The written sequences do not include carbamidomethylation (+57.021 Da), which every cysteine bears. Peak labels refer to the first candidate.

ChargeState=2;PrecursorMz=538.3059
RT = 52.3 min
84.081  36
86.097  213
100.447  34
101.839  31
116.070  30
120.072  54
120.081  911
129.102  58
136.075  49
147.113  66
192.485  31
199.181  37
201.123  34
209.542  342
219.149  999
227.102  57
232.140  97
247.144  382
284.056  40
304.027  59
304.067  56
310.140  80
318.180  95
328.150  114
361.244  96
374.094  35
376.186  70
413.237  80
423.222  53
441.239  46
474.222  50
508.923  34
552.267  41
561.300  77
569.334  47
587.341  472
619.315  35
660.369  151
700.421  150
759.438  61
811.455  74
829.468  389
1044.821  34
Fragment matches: {"147.113": "y1", "361.244": "y3", "587.341": "y5", "700.421": "y6", "829.468": "y7", "247.144": "b2", "376.186": "b3", "129.102": "y1-18", "569.334": "y5-18", "811.455": "y7-18", "219.149": "a2", "227.102": "int. PE", "310.140": "int. PET-18", "328.150": "int. PET", "84.081": "K-17 immonium", "86.097": "L/I immonium", "120.081": "F immonium"}
Putative IDs:
1. FVELPETIK (prob. 99%)
Modifications: none | Elemental formula: C51H82N10O15 | Monoisotopic mass: 1074.5961 Da | Precursor error: +1.1 ppm | Explained intensity: 71% | Cleavages seen: 5 of 8 | Protein: ATP synthase subunit beta (ATPB, A0A125YYY5) | Residues: 510-518 | Organism: Toxoplasma gondii | Neutral mass: 1074.597 Da | Order not fixed by the main ion series: F1-V2, P5-E6, T7-I8
Probable second peptide in the scan: VFAVVITDGR (2+, m/z 538.81): y2 232.140, b3 318.180, y5 561.300, y6 660.369, y7 759.438

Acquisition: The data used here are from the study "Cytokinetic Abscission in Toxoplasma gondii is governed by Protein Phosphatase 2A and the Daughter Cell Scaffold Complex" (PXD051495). Species sampled: Toxoplasma gondii. The study characterizes a predicted protein phosphatase 2A complex (PP2A-2) and Daughter Cell Scaffold proteins needed for cytokinetic abscission in Toxoplasma gondii tachyzoites. Co-immunoprecipitation of epitope-tagged PP2A-A2 (myc) and PP2A-C2 (Ty) from conditional knockdown strains, with the parental DiCre strain as control, was analysed by mass spectrometry to find interacting partners, in one biological replicate; the soluble input fraction was also analysed. Digestion was done with trypsin. Run on Q Exactive HF.